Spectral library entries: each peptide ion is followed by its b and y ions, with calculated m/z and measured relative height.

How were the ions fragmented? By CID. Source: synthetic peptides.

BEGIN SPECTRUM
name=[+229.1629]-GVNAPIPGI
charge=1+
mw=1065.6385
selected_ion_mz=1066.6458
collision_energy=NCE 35
MZ & I & ion \\
386.260 & 4 & b2 \\
500.303 & 18 & b3 \\
571.340 & 37 & b4 \\
668.393 & 19 & b5 \\
780.461 & 2 & y8 \\
781.477 & 100 & b6 \\
878.530 & 1 & b7 \\
935.551 & 8 & b8 \\
END SPECTRUM

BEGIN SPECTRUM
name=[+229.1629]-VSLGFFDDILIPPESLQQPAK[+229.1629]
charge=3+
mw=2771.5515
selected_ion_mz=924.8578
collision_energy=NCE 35
MZ & I & ion \\
376.276 & 3 & y1 \\
544.366 & 7 & y3 \\
586.376 & 2 & b4 \\
613.851 & 2 & y9²⁺ \\
662.377 & 100 & y10²⁺ \\
672.424 & 2 & y4 \\
718.919 & 4 & y11²⁺ \\
733.445 & 2 & b5 \\
775.461 & 2 & y12²⁺ \\
832.003 & 1 & y13²⁺ \\
880.513 & 1 & b6 \\
889.517 & 1 & y14²⁺ \\
1110.567 & 7 & b8 \\
1223.651 & 4 & b9 \\
1323.747 & 22 & y10 \\
1336.735 & 4 & b10 \\
1449.819 & 26 & b11 \\
END SPECTRUM

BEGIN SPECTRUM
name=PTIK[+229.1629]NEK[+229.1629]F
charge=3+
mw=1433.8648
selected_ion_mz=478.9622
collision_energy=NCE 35
MZ & I & ion \\
166.086 & 14 & y1 \\
199.108 & 13 & b2 \\
312.192 & 22 & b3 \\
326.697 & 8 & y3²⁺ \\
335.228 & 83 & b4²⁺ \\
383.718 & 16 & y4²⁺ \\
392.250 & 17 & b5²⁺ \\
456.771 & 75 & b6²⁺ \\
523.344 & 86 & y2 \\
562.347 & 91 & y5²⁺ \\
618.889 & 100 & y6²⁺ \\
635.400 & 18 & b7²⁺ \\
652.387 & 21 & y3 \\
669.450 & 41 & b4 \\
766.430 & 36 & y4 \\
783.493 & 1 & b5 \\
END SPECTRUM

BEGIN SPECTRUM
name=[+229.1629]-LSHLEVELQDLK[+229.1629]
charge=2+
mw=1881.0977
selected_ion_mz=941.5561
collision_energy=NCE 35
MZ & I & ion \\
343.254 & 70 & b1 \\
376.276 & 60 & y1 \\
430.286 & 20 & b2 \\
489.360 & 100 & y2 \\
567.345 & 40 & b3 \\
604.387 & 20 & y3 \\
680.429 & 30 & b4 \\
732.445 & 20 & y4 \\
770.433 & 10 & y11²⁺ \\
809.472 & 60 & b5 \\
845.529 & 50 & y5 \\
908.540 & 30 & b6 \\
974.572 & 40 & y6 \\
1037.583 & 40 & b7 \\
1073.640 & 50 & y7 \\
1150.667 & 20 & b8 \\
1202.683 & 50 & y8 \\
1278.725 & 20 & b9 \\
1315.767 & 40 & y9 \\
1393.752 & 80 & b10 \\
1452.826 & 20 & y10 \\
1506.837 & 20 & b11 \\
1539.858 & 30 & y11 \\
END SPECTRUM

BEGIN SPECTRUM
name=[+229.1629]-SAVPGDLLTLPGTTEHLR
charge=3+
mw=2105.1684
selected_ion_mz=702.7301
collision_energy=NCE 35
MZ & I & ion \\
378.704 & 3 & y6²⁺ \\
425.262 & 2 & y3 \\
455.741 & 22 & y8²⁺ \\
487.308 & 30 & b3 \\
512.283 & 6 & y9²⁺ \\
554.305 & 2 & y4 \\
562.807 & 4 & y10²⁺ \\
584.361 & 1 & b4 \\
619.349 & 5 & y11²⁺ \\
641.382 & 1 & b5 \\
655.352 & 4 & y5 \\
756.400 & 17 & y6 \\
810.441 & 1 & y15²⁺ \\
813.421 & 5 & y7 \\
869.493 & 13 & b7 \\
910.474 & 100 & y8 \\
966.536 & 3 & b17²⁺ \\
982.577 & 5 & b8 \\
1023.558 & 6 & y9 \\
1083.625 & 3 & b9 \\
1124.606 & 7 & y10 \\
1196.709 & 7 & b10 \\
END SPECTRUM